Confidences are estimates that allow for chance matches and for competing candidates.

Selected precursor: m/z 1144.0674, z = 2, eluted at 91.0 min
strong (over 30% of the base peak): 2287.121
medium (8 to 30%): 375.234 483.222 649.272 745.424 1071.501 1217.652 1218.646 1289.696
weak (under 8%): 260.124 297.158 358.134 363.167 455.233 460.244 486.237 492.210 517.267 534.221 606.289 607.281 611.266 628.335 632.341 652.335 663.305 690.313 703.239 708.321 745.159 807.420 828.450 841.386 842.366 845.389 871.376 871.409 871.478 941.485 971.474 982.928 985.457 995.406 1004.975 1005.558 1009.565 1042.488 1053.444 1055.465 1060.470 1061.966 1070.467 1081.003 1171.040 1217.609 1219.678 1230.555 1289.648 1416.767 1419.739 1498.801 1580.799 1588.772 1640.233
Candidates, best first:
* GTTEGVYYQAPDFLLDAATVR (prob. 90%)
Theoretical neutral mass: 2286.1168 Da
Error: +1.5 ppm
Matched intensity: 46%
Measured neutral mass: 2286.120 Da
Explained peaks: 260.124 [b3], 375.234 [y3], 632.341 [y6], 690.313 [b7-18], 708.321 [b7], 745.424 [y7], 871.376 [b8], 941.485 [y17-17(2+)], 1005.558 [y9], 1042.488 [a10], 1053.444 [b10-17], 1070.467 [b10], 1217.652 [y11], 1218.646 [y11 isotope], 1416.767 [y13], 2287.121 [parent]

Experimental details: Sample source (organism): Homo sapiens. The sample: material: cerebral cortex; clinical group: chronic traumatic encephalopathy; extract: sarkosyl-insoluble fraction. Protein cleavage by trypsin. The experiment used timsTOF Pro as its mass spectrometer.